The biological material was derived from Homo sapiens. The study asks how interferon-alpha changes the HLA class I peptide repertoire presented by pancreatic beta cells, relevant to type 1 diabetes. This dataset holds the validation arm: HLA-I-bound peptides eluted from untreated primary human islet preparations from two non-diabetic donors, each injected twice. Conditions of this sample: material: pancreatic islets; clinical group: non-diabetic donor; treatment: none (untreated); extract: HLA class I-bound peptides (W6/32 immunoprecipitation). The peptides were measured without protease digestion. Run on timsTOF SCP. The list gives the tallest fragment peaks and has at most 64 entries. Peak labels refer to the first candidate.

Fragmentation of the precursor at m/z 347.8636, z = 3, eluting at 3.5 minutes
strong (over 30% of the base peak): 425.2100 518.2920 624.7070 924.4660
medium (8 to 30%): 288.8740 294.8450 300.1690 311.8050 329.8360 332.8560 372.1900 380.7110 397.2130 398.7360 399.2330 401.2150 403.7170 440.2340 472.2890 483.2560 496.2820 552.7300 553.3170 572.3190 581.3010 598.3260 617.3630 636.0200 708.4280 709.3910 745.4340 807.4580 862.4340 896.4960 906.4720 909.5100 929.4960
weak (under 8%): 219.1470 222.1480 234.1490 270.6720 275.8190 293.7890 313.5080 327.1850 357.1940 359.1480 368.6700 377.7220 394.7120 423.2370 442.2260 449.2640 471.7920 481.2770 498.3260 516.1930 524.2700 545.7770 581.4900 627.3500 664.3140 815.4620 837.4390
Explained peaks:
- y6-H2O^2+, 300.1690
- y7^2+, 377.7220
- a3, 397.2130
- VGKN internal, 399.2330
- GKNT internal, 401.2150
- b7-NH3^2+, 403.7170
- b3, 425.2100
- a4, 496.2820
- y5, 518.2920
- b4, 524.2700
- b5, 581.3010
- y6, 617.3630
- b6, 709.3910
- a8, 896.4960
- b8-H2O, 906.4720
- b8, 924.4660
Top hit: RMHVGKNTV
Match confidence: 99%
Molecular formula: C43H76N16O12S; Error: +13.5 ppm; Explained intensity: 44%; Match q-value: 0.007; Observed mass: 1040.569 Da; Order not shown by the fragments: R1-M2, N7-T8